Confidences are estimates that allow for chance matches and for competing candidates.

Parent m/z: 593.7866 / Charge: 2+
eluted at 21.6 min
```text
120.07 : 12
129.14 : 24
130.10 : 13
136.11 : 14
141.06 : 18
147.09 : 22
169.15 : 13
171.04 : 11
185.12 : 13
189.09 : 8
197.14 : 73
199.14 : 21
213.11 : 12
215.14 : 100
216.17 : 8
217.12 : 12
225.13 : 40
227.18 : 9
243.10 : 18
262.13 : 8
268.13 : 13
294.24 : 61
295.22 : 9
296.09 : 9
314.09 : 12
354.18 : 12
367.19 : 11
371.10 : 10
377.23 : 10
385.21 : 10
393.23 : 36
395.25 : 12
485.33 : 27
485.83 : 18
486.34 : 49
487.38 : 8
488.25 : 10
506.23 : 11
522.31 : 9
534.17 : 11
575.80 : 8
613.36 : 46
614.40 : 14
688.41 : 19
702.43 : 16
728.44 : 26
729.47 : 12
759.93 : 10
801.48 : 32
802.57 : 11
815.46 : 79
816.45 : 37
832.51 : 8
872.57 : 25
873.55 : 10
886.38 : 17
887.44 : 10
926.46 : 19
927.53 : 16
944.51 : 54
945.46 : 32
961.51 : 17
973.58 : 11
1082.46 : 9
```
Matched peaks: y1 +K 147.09, y2 +F 294.24, y3 +V 393.23, y5 +GY 613.36, y6 +D 728.44, y7 +S 815.46, y8 +E 944.51, b2 +EL 243.10, y1-H2O 129.14, y8-H2O 926.46, b2-H2O 225.13, b3-H2O 354.18, a2 215.14, immonium F 120.07, immonium Y 136.11, y5 isotope 614.40, y6 isotope 729.47, y7 isotope 816.45, y8 isotope 945.46
ID: ELESDGYVFK [almost certain, 99%]
Chemical formula: C54H79N11O19
Theoretical neutral mass: 1185.5554 Da
Explained intensity: 49%
Backbone bonds with an ion: 7 of 9
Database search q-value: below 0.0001
From protein: Glutamine--fructose-6-phosphate aminotransferase [isomerizing] (Nmar_0323, A9A435)
Residues: 112-121
Precursor neutral mass: 1185.559 Da

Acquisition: The sample originates from Nitrosopumilus maritimus SCM1. The study asks how growth temperature and iron availability interact to shape iron requirements and iron use efficiency in the marine ammonia-oxidizing archaeon Nitrosopumilus maritimus SCM1. Cultures were grown at 23, 27 and 32 °C under low-iron (250 nM) and high-iron (1.25 µM) conditions, and whole-cell proteomes were compared. The sample: strain: SCM1; material: whole cells; medium: trace metal clean medium with 1 mM ammonia. Digest: trypsin. MS instrument: Orbitrap Fusion. MS2 resolution: low (0.5 m/z tolerance).